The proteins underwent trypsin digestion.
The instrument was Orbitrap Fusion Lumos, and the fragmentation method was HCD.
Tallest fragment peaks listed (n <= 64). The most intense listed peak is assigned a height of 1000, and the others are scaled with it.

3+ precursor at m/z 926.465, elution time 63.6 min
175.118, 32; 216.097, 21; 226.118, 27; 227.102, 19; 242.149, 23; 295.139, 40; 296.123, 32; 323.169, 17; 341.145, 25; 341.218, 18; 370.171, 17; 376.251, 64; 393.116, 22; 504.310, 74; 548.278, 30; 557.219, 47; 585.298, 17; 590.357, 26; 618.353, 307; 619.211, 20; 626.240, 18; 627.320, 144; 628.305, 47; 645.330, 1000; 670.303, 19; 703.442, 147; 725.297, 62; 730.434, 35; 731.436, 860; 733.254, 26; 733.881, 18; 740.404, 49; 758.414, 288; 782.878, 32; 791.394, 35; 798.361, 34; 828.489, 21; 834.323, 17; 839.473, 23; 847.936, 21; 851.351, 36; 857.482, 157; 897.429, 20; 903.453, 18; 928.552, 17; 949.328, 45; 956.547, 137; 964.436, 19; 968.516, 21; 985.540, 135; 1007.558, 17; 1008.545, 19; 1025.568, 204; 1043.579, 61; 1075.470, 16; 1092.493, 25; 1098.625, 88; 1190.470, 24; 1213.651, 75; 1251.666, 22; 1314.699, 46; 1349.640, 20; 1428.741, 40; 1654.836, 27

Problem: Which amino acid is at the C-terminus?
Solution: The residue is arginine (R).

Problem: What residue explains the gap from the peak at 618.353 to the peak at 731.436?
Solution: That is a gap of 113.083, so it matches leucine or isoleucine (L/I) (residue mass 113.084).

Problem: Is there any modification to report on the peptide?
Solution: Yes, this peptide carries a TMTpro tag on the N-terminus and phosphorylation on S7.

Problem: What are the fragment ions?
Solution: y(1) +R at 175.118, y(5) at 548.278, y(6) +P at 645.330, y(6)^2+ at 323.169, y(7) +I at 758.414, y(8) +V at 857.482, y(9) +Q at 985.540, y(10) +L at 1098.625, y(11) +D at 1213.651, y(12) +T at 1314.699, y(13) +N at 1428.741, y(15) +PE at 1654.836, b(1) +[TMTpro]-A at 376.251, b(2) +Q at 504.310, b(3) +N at 618.353, b(4) +L at 731.436, b(5) +P at 828.489, b(6) +Q at 956.547, b(9) +S[Phospho]PE at 1349.640, y(6)-18 at 627.320, y(6)-17 at 628.305, y(7)-18 at 740.404, y(8)-18 at 839.473, y(9)-17 at 968.516, b(7)-98 at 1025.568, b(9)-98 at 1251.666, a(3) at 590.357, a(4) at 703.442, a(6) at 928.552, NT internal at 216.097, PQ internal at 226.118, PE internal at 227.102, LQ internal at 242.149, PEN internal at 341.145, LQV internal at 341.218, PGSQ internal at 370.171, PQS[Phospho] internal at 393.116, PENTD internal at 557.219, PQS[Phospho]PE internal at 619.211, PENTDL internal at 670.303, PQS[Phospho]PEN internal at 733.254

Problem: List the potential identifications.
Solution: [TMTpro]-AQNLPQS[Phospho]PENTDLQVIPGSQTR (0.99)

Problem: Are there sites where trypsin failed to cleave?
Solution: None.

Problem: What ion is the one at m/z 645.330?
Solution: The peak at m/z 645.330 is y(6): the last 6 residues (PGSQTR), charge 1+.

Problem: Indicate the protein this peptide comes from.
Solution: Metal transporter CNNM3 (CNNM3, Q8NE01), residues 655 to 676.

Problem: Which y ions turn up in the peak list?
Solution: y1, y5, y6, y7, y8, y9, y10, y11, y12, y13 and y15.